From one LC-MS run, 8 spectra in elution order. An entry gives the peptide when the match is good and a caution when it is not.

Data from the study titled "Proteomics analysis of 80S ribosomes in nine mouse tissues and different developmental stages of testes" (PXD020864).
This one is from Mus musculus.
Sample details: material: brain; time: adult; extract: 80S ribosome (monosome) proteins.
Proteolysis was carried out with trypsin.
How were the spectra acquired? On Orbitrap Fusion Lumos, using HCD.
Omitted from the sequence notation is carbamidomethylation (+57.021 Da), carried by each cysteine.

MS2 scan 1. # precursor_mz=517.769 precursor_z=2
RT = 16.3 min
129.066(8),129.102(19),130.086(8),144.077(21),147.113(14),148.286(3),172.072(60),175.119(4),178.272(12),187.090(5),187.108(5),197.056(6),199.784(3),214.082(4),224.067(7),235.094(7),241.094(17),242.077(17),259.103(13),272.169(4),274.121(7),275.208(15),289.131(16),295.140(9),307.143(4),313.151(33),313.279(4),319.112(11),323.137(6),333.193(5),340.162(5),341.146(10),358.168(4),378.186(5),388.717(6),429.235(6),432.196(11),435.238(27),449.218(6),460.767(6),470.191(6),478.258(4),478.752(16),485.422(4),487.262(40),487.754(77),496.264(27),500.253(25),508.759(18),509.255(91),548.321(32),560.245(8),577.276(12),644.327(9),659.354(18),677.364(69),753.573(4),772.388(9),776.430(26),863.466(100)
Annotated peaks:
y(1) +K: 147.11
y(2) +K: 275.21
y(3) +C: 435.24
y(4) +L: 548.32
y(5) +E: 677.36
y(6) +V: 776.43
y(6) 2+: 388.72
y(7) +S: 863.47
b(1) +(carb)-Q: 172.07
b(2) +S: 259.10
b(3) +V: 358.17
y(1)-H2O: 129.10
y(1)-NH3: 130.09
y(5)-H2O: 659.35
b(2)-H2O: 241.09
b(2)-NH3: 242.08
b(3)-H2O: 340.16
b(3)-NH3: 341.15
b(4)-NH3: 470.19
a(1): 144.08
parent-H2O 2+: 508.76
parent-NH3 2+: 509.26
int(SV): 187.11
int(LC): 274.12
int(CK): 289.13
int(SVEL): 429.24
Putative IDs:
* (carb)-QSVELCKK [85%]

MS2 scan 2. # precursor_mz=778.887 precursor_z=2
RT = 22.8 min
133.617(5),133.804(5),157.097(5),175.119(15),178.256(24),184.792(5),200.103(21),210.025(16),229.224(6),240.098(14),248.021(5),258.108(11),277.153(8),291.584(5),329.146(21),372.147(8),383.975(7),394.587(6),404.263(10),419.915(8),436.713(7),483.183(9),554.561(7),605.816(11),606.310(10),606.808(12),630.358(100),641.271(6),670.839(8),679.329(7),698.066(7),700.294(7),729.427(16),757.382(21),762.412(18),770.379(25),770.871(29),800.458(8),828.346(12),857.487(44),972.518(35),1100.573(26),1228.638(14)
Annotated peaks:
y(1) +R: 175.12
y(3) +KT: 404.26
y(5) +PE: 630.36
y(6) +V: 729.43
y(7) +A: 800.46
y(8) +G: 857.49
y(9) +D: 972.52
y(10) +Q: 1100.57
y(11) +Q: 1228.64
b(2) +(carb)-GV: 200.10
b(3) +E: 329.15
b(6) +QQD: 700.29
b(8) +GA: 828.35
y(11)-H2O 2+: 605.82
y(11)-NH3 2+: 606.31
parent-NH3 2+: 770.38
int(EQ-H2O): 240.10
int(EQ): 258.11
y(11)-NH3 2+ isotope: 606.81
Putative IDs:
* (carb)-GVEQQDGAVPEKTR [80%]

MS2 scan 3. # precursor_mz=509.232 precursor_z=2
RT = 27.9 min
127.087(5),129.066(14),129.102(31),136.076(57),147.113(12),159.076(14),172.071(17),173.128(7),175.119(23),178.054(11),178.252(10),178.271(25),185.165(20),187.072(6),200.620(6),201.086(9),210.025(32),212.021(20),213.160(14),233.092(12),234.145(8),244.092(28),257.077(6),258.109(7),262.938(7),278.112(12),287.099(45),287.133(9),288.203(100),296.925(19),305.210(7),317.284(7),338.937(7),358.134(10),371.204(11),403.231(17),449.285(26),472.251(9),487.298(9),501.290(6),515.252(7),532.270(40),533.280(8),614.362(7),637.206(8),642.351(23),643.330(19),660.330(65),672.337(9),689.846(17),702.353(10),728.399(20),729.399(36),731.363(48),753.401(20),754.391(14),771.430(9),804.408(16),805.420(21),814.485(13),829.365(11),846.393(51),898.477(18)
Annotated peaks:
y(1) +R: 175.12
y(2) +L: 288.20
y(3) +D: 403.23
y(4) +E: 532.27
y(5) +Q: 660.33
y(6) +A: 731.36
y(7) +D: 846.39
b(2) +(carb)-GA: 172.07
b(3) +D: 287.10
b(4) +A: 358.13
y(4)-NH3: 515.25
y(7)-NH3: 829.37
int(ADA): 258.11
Putative IDs:
* (carb)-GADAQEDLR [85%]

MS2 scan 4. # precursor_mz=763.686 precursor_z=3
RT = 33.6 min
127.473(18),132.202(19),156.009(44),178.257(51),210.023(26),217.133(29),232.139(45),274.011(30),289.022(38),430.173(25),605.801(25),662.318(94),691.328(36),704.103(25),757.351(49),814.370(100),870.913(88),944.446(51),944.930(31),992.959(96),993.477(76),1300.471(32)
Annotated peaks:
y(2) +GR: 232.14
y(10) 2+: 605.80
y(13) 2+ +STD: 757.35
y(14) 2+ +N: 814.37
y(15) 2+ +I: 870.91
y(16) 2+ +F: 944.45
y(17) 2+ +P: 992.96
y(17) 3+: 662.32
y(18) 3+ +S: 691.33
Putative IDs:
* ESSPFINSTDTEKGREYDGR picked at isotope +1 [90%]

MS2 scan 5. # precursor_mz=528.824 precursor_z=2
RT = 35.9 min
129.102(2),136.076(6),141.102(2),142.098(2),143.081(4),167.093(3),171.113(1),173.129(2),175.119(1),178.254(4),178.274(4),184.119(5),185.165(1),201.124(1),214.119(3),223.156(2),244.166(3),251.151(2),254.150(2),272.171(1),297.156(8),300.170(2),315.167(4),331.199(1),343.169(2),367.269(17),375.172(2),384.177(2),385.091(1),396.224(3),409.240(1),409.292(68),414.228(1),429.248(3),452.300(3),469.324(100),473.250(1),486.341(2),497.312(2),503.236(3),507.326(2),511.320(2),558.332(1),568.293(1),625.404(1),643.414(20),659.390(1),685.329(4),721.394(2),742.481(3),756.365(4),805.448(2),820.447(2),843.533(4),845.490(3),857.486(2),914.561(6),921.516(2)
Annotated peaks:
y(6): 643.41
y(7) +V: 742.48
y(8) +T: 843.53
y(9) +A: 914.56
b(1) +(carb)-V: 143.08
b(2) +A: 214.12
b(3) +T: 315.17
y(1)-H2O: 129.10
y(6)-H2O: 625.40
b(3)-H2O: 297.16
b(4)-H2O: 396.22
Putative IDs:
* (carb)-VATVPGTLKK [40%]

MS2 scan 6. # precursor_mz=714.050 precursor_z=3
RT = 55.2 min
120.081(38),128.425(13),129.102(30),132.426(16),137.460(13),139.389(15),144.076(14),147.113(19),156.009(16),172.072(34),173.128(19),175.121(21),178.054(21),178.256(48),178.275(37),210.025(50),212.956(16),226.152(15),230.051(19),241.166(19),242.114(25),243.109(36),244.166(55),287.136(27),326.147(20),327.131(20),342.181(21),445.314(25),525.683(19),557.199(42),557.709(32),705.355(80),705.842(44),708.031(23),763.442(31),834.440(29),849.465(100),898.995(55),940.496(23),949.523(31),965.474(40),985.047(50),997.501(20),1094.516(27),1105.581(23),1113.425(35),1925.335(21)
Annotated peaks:
y(1) +K: 147.11
y(4) +LKG: 445.31
y(14) 2+: 763.44
y(16) 2+ +GD: 849.47
y(17) 2+ +V: 899.00
y(18) 2+ +T: 949.52
y(19) 2+ +A: 985.05
b(1) +(carb)-Q: 172.07
b(2) +A: 243.11
y(1)-H2O: 129.10
b(3)-H2O: 326.15
b(3)-NH3: 327.13
a(1): 144.08
Putative IDs:
* (carb)-QATVGDVNTDRPGLLDLKGK [40%]

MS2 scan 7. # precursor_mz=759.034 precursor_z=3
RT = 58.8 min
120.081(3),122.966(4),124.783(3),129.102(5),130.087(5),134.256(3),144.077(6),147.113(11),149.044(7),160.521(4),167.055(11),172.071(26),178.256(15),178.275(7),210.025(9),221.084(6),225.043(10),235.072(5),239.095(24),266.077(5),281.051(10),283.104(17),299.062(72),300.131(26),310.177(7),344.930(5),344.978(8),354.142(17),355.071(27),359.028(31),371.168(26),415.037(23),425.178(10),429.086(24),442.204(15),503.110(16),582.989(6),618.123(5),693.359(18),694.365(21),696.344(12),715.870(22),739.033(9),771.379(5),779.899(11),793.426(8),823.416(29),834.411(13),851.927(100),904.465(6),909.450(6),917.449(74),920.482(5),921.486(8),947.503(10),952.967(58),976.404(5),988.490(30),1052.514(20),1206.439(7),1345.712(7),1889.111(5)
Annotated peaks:
y(13) 2+: 715.87
y(14) 2+ +Q: 779.90
y(15) 2+ +S: 823.42
y(16) 2+ +G: 851.93
y(17) 2+ +M: 917.45
y(18) 2+ +A: 952.97
y(19) 2+ +A: 988.49
y(20) 2+ +Q: 1052.51
b(1) +(carb)-Q: 172.07
b(2) +Q: 300.13
b(3) +A: 371.17
b(4) +A: 442.20
b(2)-NH3: 283.10
b(3)-NH3: 354.14
b(4)-NH3: 425.18
a(1): 144.08
Putative IDs:
* (carb)-QQAAMGSQGNLSAEVEQATRR [40%]

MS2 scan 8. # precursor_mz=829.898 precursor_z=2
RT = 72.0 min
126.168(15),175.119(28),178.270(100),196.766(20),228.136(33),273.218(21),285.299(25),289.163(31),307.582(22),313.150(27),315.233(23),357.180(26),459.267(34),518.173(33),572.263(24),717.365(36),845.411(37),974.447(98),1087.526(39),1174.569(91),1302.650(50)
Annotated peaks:
y(1) +R: 175.12
y(2) +N: 289.16
y(4) +GL: 459.27
y(6) +EE: 717.37
y(7) +Q: 845.41
y(8) +E: 974.45
y(9) +I: 1087.53
y(10) +S: 1174.57
y(11) +Q: 1302.65
b(2) +(carb)-AI: 228.14
b(3) +E: 357.18
b(5) +QS: 572.26
Putative IDs:
* (carb)-AIEQSIEQEEGLNR [85%]